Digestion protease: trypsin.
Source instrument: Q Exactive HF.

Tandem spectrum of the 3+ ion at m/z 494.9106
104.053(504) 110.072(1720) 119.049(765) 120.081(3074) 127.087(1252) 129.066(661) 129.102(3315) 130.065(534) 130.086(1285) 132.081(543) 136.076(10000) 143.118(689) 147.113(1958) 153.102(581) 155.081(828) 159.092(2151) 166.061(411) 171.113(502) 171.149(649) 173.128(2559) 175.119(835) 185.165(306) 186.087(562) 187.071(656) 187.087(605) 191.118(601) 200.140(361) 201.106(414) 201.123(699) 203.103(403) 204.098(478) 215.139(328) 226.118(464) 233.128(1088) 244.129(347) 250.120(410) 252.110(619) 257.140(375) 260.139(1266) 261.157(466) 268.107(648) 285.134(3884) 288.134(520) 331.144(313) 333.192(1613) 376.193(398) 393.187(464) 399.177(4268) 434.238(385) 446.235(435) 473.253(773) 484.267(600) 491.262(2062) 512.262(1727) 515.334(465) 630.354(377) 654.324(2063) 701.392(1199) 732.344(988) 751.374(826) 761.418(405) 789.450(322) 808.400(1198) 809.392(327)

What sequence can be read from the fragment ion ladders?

The precursor sits at m/z 494.9106 with charge 3+, so the neutral mass is 1481.710 Da.

y series from the C-terminal end, starting value H2O + H+ (19.018):
y1 147.113: +128.095 = K
y2 333.192: +186.079 = W
y3 434.238: +101.046 = T
y4 491.262: +57.024 = G
y5 654.324: +163.062 = Y
y6 751.374: +97.050 = P
y7 808.400: +57.026 = G
Delta mass, final y ion to intact peptide (MH+): 674.32 = a gap (residues unknown)

b series | from N-terminus | start H+ (1.007):
b2 285.134: +284.127 = a gap that may be F + H (this step gives no order)
b3 399.177: +114.043 = N
b4 512.262: +113.085 = L/I
b6 732.344: +220.082 = a gap that may be G + Y (this step gives no order)

Across the two ladders, b 512.262 to the complement of y 808.400: 163.06 = Y

Result: {284.127}NLYGPYGTWK, incomplete where a mass is shown. Each L may be isoleucine.

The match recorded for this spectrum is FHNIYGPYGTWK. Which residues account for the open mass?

284.127 = FH (calculated 284.127)
The whole peptide comes to 1481.709 Da, against 1481.710 measured.

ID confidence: 99%
Peak assignments:
m/z 110.072: immonium H
m/z 120.081: immonium F
m/z 127.087: int GP-CO
m/z 129.102: y1-H2O
m/z 130.086: y1-NH3
m/z 136.076: immonium Y
m/z 147.113: y1
m/z 155.081: int GP
m/z 159.092: immonium W
m/z 252.110: int HN
m/z 257.140: a2
m/z 260.139: int TW-CO
m/z 285.134: b2
m/z 288.134: int TW
m/z 333.192: y2
m/z 376.193: y6^2
m/z 399.177: b3
m/z 434.238: y3
m/z 473.253: y4-H2O
m/z 484.267: a4
m/z 491.262: y4
m/z 512.262: b4
m/z 654.324: y5
m/z 732.344: b6
m/z 751.374: y6
m/z 808.400: y7